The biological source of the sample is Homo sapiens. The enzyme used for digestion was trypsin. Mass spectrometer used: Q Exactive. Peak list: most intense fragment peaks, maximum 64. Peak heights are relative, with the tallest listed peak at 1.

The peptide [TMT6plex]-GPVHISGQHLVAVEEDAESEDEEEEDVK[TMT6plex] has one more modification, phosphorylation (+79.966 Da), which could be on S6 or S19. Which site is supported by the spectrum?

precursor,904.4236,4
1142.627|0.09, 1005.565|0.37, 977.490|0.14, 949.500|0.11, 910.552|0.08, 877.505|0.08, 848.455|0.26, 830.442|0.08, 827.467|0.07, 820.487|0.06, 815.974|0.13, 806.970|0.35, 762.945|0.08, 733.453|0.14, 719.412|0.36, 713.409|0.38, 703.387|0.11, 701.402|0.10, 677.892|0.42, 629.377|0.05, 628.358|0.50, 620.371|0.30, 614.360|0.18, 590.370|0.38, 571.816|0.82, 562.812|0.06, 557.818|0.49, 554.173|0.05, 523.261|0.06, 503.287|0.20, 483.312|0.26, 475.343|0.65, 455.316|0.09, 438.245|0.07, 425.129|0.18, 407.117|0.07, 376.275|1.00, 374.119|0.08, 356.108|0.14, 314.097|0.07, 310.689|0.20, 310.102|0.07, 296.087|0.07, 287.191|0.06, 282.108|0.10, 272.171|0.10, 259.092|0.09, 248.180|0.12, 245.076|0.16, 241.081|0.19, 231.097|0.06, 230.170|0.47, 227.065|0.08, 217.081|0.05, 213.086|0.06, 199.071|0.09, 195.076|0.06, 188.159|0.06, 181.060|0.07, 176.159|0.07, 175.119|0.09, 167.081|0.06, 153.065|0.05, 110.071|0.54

b_9++ at 571.816, b_10++ at 628.358 and b_11++ at 677.892 can be matched with the modification on S19, but not with it on S6. The modified residue is S19: [TMT6plex]-GPVHISGQHLVAVEEDAES[Phospho]EDEEEEDVK[TMT6plex].

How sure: 0.99
Peaks accounted for: 110.071 is Imm-H, 217.081 is int. ED-CO, 227.065 is int. ED-H2O, 230.170 is whole tag, 231.097 is int. EE-CO, 241.081 is int. EE-H2O, 245.076 is int. ED, 259.092 is int. EE, 287.191 is b_1, 310.689 is b_4++, 356.108 is int. EED-H2O, 374.119 is int. EED, 376.275 is y_1, 455.316 is a_3, 475.343 is y_2, 483.312 is b_3, 503.287 is b_8++, 562.812 is b_9-H2O++, 571.816 is b_9++, 590.370 is y_3, 620.371 is b_4, 628.358 is b_10++, 677.892 is b_11++, 701.402 is y_4-H2O, 713.409 is b_12++, 719.412 is y_4, 733.453 is b_5, 762.945 is b_13++, 820.487 is b_6, 827.467 is b_14++, 830.442 is y_5-H2O, 848.455 is y_5, 877.505 is b_7, 949.500 is b_16++, 977.490 is y_6, 1005.565 is b_8, 1142.627 is b_9